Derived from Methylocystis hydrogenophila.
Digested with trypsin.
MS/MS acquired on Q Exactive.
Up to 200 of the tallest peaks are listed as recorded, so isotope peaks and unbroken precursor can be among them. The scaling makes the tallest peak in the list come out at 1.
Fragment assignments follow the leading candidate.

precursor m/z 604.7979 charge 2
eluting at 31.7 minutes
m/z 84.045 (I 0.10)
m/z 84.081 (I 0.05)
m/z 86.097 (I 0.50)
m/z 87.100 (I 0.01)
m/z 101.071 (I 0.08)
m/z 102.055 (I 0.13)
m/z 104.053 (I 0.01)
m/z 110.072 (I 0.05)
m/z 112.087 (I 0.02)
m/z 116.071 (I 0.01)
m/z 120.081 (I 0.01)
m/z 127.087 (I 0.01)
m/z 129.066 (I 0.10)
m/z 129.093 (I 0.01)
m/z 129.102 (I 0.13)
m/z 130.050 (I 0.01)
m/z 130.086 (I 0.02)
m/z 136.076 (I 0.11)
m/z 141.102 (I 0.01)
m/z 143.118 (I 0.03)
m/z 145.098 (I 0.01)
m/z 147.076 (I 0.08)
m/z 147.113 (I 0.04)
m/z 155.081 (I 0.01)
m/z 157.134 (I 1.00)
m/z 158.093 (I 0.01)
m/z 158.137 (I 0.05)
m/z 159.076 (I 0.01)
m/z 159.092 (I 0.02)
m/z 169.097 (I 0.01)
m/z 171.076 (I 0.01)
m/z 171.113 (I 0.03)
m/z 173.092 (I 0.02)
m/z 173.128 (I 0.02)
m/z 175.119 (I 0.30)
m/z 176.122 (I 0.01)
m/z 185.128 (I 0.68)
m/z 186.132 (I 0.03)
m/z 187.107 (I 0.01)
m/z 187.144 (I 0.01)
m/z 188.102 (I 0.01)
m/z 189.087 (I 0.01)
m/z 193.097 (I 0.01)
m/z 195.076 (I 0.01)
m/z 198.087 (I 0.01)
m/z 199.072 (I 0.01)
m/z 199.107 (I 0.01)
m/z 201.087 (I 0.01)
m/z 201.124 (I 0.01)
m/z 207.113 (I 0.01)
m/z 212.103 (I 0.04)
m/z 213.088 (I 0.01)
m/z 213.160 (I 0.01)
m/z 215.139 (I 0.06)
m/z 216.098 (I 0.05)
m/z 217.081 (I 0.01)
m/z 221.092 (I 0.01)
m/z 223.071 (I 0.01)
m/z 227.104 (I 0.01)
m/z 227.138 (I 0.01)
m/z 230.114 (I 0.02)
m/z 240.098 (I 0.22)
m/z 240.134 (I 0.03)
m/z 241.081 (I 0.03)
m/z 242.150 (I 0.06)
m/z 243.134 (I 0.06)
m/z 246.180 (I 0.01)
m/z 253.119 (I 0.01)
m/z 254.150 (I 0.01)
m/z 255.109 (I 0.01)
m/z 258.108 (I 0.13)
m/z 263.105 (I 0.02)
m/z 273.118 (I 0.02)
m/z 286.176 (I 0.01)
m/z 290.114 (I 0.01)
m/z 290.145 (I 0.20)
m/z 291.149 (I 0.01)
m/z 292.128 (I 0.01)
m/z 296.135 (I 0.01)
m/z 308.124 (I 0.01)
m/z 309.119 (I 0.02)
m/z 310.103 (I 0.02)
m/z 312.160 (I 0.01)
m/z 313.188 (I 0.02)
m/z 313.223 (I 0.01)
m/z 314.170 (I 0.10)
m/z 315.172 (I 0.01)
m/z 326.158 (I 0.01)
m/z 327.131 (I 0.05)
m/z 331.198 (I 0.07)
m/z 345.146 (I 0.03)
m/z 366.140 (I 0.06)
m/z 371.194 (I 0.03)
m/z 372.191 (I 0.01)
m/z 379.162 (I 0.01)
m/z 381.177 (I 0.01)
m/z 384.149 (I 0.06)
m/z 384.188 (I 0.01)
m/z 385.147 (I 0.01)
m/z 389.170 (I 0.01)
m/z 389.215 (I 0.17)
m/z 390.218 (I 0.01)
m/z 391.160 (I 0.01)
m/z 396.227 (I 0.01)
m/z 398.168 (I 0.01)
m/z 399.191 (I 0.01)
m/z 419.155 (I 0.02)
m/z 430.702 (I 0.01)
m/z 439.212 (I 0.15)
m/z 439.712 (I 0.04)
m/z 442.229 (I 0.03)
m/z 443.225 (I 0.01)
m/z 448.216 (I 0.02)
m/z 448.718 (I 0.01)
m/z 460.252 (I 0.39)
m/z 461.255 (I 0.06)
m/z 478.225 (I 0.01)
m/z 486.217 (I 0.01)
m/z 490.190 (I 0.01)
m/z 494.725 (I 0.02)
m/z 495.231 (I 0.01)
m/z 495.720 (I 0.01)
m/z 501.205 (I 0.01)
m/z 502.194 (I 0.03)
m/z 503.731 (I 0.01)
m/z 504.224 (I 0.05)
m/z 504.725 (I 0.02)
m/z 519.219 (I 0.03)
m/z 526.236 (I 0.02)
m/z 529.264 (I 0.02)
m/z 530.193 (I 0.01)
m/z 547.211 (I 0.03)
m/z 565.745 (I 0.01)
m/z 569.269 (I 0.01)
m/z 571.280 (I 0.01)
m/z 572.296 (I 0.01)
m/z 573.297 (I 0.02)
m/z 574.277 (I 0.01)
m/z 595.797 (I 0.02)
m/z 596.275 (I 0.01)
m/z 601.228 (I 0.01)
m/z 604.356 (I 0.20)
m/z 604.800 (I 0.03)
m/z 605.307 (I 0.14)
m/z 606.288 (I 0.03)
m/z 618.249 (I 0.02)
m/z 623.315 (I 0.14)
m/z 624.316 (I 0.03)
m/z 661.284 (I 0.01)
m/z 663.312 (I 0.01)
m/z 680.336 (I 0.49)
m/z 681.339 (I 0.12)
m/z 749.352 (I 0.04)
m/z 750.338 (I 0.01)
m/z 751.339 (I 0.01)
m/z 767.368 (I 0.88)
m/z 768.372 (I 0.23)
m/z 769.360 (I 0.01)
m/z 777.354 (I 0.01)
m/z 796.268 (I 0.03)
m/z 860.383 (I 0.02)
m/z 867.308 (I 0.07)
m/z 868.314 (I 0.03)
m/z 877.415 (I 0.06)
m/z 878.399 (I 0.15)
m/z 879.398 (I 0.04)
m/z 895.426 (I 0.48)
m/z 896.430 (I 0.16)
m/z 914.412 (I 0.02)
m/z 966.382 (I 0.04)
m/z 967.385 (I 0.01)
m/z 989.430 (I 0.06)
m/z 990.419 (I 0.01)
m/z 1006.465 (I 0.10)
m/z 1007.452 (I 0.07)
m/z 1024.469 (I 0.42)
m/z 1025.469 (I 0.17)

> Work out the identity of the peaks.
y1+ +R = 175.119; y2+ +D = 290.145; y3+ +V = 389.215; y4+ +A = 460.252; y5+ +Y = 623.315; y5++ = 312.160; y6+ +G = 680.336; y7+ +S = 767.368; y7++ = 384.188; y8+ +Q = 895.426; y8++ = 448.216; y9+ +E = 1024.469; b2+ +AL = 185.128; b3+ +E = 314.170; b4+ +Q = 442.229; b5+ +S = 529.264; b7+ +GY = 749.352; y1-NH3+ = 158.093; y2-NH3+ = 273.118; y3-NH3+ = 372.191; y4-NH3+ = 443.225; y6-NH3+ = 663.312; y7-NH3+ = 750.338; y8-H2O+ = 877.415; y8-NH3+ = 878.399; y8-H2O++ = 439.212; y9-H2O+ = 1006.465; y9-H2O++ = 503.731; y9-NH3++ = 504.224; a2+ = 157.134; a3+ = 286.176; precursor-H2O++ = 595.797; precursor++ = 604.800; internal-AV-CO = 143.118; internal-AV = 171.113; internal-QS-CO = 188.102; internal-GY-CO = 193.097; internal-QS-H2O = 198.087; internal-LE-CO = 215.139; internal-QS = 216.098; internal-GY = 221.092; internal-EQ-CO = 230.114; internal-EQ-H2O = 240.098; internal-LE = 243.134; internal-EQ = 258.108; internal-SGY-H2O = 290.114; internal-GYA = 292.128; internal-SGY = 308.124; internal-LEQ = 371.194; internal-SGYA = 379.162; E-H2O immonium = 84.045; L/I immonium = 86.097; Q immonium = 101.071; E immonium = 102.055; R-NH3 immonium = 112.087; Y immonium = 136.076; L/I immonium isotope = 87.100; a2+ isotope = 158.137; y1+ isotope = 176.122; b2+ isotope = 186.132; y2+ isotope = 291.149; b3+ isotope = 315.172; y3+ isotope = 390.218; y8-H2O++ isotope = 439.712; y8++ isotope = 448.718; y4+ isotope = 461.255; y9-NH3++ isotope = 504.725; y5+ isotope = 624.316; y6+ isotope = 681.339; y7+ isotope = 768.372; y8-NH3+ isotope = 879.398; y8+ isotope = 896.430; y9+ isotope = 1025.469

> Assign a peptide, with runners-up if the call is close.
ALEQSGYAVDR 0.99

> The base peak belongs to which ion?
Peak at m/z 157.134, assigned a2+: the first 2 residues (AL), charge 1+, minus CO.

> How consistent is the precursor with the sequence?
Theory gives m/z 604.7989; the error is then -1.7 ppm.

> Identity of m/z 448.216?
The signal at m/z 448.216 corresponds to y8++, namely the last 8 residues (QSGYAVDR), charge 2+.

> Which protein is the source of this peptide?
DNA-binding response regulator (LMG27198_10410, A0A9W6LR94, Methylocystis echinoides), residues 19 to 29; the same sequence is also encoded elsewhere (other genes: 2).